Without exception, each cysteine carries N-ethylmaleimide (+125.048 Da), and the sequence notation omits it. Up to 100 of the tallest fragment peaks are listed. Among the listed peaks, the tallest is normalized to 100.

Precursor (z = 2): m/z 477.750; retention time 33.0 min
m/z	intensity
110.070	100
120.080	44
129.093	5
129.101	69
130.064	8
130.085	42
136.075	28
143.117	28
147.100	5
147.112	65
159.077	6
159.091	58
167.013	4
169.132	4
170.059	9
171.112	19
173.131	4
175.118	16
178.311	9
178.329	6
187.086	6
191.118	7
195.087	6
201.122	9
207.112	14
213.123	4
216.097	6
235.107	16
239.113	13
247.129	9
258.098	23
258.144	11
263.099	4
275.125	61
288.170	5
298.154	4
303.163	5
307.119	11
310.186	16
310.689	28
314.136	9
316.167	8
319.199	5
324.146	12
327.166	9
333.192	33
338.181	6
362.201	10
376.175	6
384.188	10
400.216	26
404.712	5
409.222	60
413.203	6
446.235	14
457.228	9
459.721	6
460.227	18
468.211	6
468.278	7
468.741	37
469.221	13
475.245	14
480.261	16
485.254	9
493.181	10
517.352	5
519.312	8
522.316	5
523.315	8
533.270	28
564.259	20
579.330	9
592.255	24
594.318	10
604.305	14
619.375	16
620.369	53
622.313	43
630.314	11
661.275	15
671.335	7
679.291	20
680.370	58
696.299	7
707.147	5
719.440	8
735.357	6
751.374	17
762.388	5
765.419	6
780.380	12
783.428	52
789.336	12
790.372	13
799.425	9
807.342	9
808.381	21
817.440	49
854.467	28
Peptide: HHTVFWK 99%
Modified residues: none
Calculated monoisotopic mass: 953.4872 Da
Bond coverage: 6 of 6
Observed mass: 953.485 Da
Cleavage: one end was not made by the enzyme
Stretches of unproven order: none
Marked peaks: 147.112 = y1 +K; 333.192 = y2 +W; 480.261 = y3 +F; 579.330 = y4 +V; 680.370 = y5 +T; 817.440 = y6 +H; 409.222 = y6 2+; 275.125 = b2 +HH; 376.175 = b3 +T; 475.245 = b4 +V; 622.313 = b5 +F; 808.381 = b6 +W; 129.101 = y1-H2O; 130.085 = y1-NH3; 316.167 = y2-NH3; 799.425 = y6-H2O; 400.216 = y6-H2O 2+; 457.228 = b4-H2O; 604.305 = b5-H2O; 790.372 = b6-H2O; 247.129 = a2; 594.318 = a5; 468.741 = precursor-H2O 2+; 173.131 = int(TV-CO); 201.122 = int(TV); 239.113 = int(HT); 338.181 = int(HTV); 485.254 = int(HTVF); 110.070 = imm. H; 120.080 = imm. F; 159.091 = imm. W

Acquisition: The study's record names Yarrowia lipolytica and Rhodotorula toruloides. Recorded for this sample: strain: IFO0880; material: cells; method: label-free data-dependent acquisition, Orbitrap Fusion Lumos. Protease used: trypsin. Ions fragmented via HCD.